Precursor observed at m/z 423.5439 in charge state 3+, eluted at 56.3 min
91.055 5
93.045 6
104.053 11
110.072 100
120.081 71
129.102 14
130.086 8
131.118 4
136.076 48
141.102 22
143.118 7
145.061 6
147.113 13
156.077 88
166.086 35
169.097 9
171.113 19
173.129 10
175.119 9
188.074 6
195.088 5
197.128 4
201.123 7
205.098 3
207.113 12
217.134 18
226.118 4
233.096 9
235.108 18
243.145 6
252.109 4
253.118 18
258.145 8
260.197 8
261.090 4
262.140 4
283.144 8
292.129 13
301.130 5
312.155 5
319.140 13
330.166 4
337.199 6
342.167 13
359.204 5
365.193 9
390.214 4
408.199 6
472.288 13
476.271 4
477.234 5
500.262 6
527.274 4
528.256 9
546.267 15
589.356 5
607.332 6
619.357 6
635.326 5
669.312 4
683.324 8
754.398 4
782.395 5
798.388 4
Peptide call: APFGGGVHGGLYH
Probability: 0.99
Modified residues: none
Calculated monoisotopic mass: 1267.6098 Da
Mass error: +0.1 ppm
Explained intensity: 55%
Bond coverage: 7 of 12
Residues the ladder does not order: A1-P2, G9-L11
Annotation: 110.072 is immonium H; 120.081 is immonium F; 136.076 is immonium Y; 141.102 is a2; 143.118 is int. GL-CO; 156.077 is y1; 169.097 is b2; 171.113 is int. GL; 195.088 is int. HG; 205.098 is int. FG; 252.109 is int. HGG; 301.130 is y2-H2O; 319.140 is y2; 342.167 is y6²⁺; 365.193 is int. HGGL; 477.234 is y10²⁺; 546.267 is y5; 683.324 is y6; 782.395 is y7

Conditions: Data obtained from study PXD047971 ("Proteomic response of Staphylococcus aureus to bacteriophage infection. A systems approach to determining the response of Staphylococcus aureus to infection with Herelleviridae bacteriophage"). The specimen is from Staphylococcus aureus. The study asks how a phage-resistant clinical Staphylococcus aureus strain of sequence type 239 responds to infection with a Herelleviridae phage. Exponential cultures were either infected with phage vB_SauM-515A1 at MOI 10 or left uninfected for 30 min, in three biological replicates, and analysed by proteomics alongside transcriptomics. Experimental condition: strain: SA191REV (sequence type 239); material: cells; medium: LB. Protein digestion was performed with trypsin. These spectra were measured on Q Exactive HF.